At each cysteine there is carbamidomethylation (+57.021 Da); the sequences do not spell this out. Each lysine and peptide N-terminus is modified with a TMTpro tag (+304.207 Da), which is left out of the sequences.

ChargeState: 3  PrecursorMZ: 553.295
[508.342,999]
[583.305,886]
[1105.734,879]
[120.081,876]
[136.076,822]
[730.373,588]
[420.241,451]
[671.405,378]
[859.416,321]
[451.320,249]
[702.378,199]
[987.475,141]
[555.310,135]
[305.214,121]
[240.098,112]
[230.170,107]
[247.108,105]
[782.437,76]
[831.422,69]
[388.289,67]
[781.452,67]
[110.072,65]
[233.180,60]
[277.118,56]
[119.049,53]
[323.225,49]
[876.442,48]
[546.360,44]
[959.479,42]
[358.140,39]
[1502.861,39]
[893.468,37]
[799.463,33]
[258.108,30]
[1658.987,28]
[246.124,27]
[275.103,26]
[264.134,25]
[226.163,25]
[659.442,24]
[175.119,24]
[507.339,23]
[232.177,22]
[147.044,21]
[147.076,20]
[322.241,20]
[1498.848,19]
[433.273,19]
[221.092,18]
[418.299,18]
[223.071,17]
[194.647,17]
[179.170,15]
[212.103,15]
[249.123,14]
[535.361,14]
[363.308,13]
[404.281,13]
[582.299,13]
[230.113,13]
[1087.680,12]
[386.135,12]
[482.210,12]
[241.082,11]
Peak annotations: 451.320: y1 +K; 226.163: y1^2+; 508.342: y2 +G; 671.405: y3 +Y; 799.463: y4 +Q; 420.241: b1 +D; 583.305: b2 +Y; 730.373: b3 +F; 859.416: b4 +E; 987.475: b5 +Q; 781.452: y4-H2O; 782.437: y4-NH3; 555.310: a2; 702.378: a3; 831.422: a4; 959.479: a5; 221.092: int. YG; 230.113: int. EQ-CO; 240.098: int. EQ-H2O; 249.123: int. FE-CO; 258.108: int. EQ; 277.118: int. FE; 120.081: imm F; 136.076: imm Y; 305.214: whole tag
Peptide candidates:
* DYFEQYGK (prob. 99%)
Elemental formula: C65[13C]14H114N12[15N]4O22
Share of listed intensity explained: 76%
Cleavages seen: 7 of 7
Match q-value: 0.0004
Species: Python bivittatus
Precursor neutral mass: 1656.863 Da

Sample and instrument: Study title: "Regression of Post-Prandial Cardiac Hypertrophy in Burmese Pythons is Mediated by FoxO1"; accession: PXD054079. Sampled organism(s): Python bivittatus. The sample: material: heart ventricle tissue; mixed: pooled feeding timepoints (TMT multiplex). Cleavage enzyme: trypsin. Measurements were performed with Q Exactive HF-X as the instrument. The software merged each recognised isotope cluster into one peak at charge 1.